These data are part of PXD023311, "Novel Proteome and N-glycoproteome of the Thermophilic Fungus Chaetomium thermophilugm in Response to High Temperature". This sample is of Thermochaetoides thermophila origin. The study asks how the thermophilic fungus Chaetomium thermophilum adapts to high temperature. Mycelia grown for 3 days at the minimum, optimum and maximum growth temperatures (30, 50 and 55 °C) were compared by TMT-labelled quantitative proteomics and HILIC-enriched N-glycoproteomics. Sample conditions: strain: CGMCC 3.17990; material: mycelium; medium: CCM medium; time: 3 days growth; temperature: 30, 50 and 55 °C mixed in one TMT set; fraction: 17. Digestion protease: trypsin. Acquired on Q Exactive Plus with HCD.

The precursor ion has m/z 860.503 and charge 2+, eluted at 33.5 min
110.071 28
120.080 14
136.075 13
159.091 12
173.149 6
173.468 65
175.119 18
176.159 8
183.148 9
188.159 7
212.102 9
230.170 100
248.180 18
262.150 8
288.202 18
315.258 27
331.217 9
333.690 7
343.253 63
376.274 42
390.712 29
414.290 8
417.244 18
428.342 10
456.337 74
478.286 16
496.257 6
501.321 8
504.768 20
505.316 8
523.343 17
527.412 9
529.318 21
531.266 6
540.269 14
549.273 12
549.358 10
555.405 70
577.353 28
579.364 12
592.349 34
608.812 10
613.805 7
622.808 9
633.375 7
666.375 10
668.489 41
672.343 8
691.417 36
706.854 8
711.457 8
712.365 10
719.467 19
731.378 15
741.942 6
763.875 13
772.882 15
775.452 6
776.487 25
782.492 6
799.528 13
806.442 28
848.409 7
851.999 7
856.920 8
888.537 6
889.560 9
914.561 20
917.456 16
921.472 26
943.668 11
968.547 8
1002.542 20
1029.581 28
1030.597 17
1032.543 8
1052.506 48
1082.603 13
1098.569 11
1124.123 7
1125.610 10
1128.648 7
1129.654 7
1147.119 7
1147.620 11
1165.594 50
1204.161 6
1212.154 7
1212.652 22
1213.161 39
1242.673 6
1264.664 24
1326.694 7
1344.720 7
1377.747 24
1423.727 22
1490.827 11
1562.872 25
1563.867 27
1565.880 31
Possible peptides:
1) (+229.16)-LLVIMDDVSEK(+229.16): near certain
Modifications: a TMT 6/10/11-plex tag on the N-terminus and a TMT 6/10/11-plex tag on K11
Theoretical neutral mass: 1718.9894 Da
Cleavages seen: 10 of 10
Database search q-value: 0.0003
Stretches of unproven order: none
Assigned peaks: 230.170: tag ion, 315.258: a1, 343.253: b1, 376.274: y1, 428.342: a2, 456.337: b2, 505.316: y2, 527.412: a3, 555.405: b3, 592.349: y3, 668.489: b4, 691.417: y4, 799.528: b5, 806.442: y5, 914.561: b6, 921.472: y6, 1029.581: b7, 1052.506: y7, 1128.648: b8, 1129.654: b8 M+1, 1165.594: y8, 1264.664: y9, 1344.720: b10, 1377.747: y10